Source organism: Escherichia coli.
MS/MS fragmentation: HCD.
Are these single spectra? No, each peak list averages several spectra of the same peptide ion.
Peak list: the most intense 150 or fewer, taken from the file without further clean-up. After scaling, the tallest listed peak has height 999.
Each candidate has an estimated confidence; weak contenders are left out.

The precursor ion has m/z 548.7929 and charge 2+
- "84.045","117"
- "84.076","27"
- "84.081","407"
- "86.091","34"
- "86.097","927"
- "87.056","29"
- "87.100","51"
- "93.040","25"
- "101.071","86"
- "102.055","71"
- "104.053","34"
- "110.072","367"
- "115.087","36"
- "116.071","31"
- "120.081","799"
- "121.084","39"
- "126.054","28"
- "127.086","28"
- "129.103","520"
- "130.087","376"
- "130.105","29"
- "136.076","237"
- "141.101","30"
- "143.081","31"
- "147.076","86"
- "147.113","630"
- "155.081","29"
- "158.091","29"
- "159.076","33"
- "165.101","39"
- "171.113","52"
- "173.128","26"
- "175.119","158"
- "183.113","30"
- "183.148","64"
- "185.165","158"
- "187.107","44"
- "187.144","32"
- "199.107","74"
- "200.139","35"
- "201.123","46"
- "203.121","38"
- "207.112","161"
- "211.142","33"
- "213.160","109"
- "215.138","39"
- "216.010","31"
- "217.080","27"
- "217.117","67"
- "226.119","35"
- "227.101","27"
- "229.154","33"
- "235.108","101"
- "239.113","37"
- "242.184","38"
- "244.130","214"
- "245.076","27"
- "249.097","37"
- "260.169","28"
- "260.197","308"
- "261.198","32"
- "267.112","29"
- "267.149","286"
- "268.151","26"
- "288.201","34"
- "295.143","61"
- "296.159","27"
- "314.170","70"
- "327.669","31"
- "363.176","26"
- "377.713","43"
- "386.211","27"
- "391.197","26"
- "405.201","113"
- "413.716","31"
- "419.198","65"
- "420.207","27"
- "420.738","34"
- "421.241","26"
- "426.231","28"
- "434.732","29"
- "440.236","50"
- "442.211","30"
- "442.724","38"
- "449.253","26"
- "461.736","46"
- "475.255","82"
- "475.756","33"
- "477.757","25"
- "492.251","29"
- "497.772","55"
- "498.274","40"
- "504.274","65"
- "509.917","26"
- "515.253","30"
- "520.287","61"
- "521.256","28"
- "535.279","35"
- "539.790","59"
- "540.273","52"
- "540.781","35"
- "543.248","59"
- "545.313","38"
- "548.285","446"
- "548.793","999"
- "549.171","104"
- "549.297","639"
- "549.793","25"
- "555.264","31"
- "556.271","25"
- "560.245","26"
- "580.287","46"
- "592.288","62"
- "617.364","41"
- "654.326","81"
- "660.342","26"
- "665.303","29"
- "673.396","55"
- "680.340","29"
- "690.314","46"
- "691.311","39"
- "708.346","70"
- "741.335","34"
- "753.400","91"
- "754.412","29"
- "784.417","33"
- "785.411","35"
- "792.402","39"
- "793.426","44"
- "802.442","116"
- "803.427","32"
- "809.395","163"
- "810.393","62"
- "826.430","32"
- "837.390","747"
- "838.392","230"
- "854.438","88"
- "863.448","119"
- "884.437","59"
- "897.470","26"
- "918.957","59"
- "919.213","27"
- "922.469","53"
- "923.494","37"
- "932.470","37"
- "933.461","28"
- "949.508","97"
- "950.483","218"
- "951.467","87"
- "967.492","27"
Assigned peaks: 548.793 [parent^2], 86.097 [immonium L/I], 120.081 [immonium F], 837.390 [b6], 549.297 [parent^2+i], 147.113 [y1], 129.103 [y1-H2O], 84.081 [immonium K-NH3], 130.087 [y1-NH3], 260.197 [y2], 267.149 [a2], 838.392 [b6+i], 950.483 [b7], 809.395 [a6], 84.045 [immonium E-H2O], 802.442 [y6], 949.508 [y7], 101.071 [immonium Q], 475.255 [y7^2], 102.055 [immonium E], 708.346 [b5], 419.198 [b6^2], 810.393 [a6+i], 295.143 [b2], 543.248 [ERQE internal], 539.790 [parent-H2O^2], 673.396 [y5], 922.469 [a7], 540.273 [parent-NH3^2], 87.100 [immonium L/I+i], 580.287 [b4], 121.084 [immonium F+i], 242.184 [y2-H2O], 932.470 [b7-H2O], 785.411 [y6-NH3], 540.781 [parent-NH3^2+i], 475.756 [y7^2+i], 261.198 [y2+i], 130.105 [y1-H2O+i], 933.461 [b7-H2O+i], 268.151 [a2+i], 549.793 [parent^2+2i]
First choice: FFERQEIK - high, 99%
Mods: none; Theoretical neutral mass: 1095.5713 Da; Intensity explained: 60%; Bonds covered: 7 of 7; Protein: DNA helicase II (uvrD, P03018); Residues: 382-389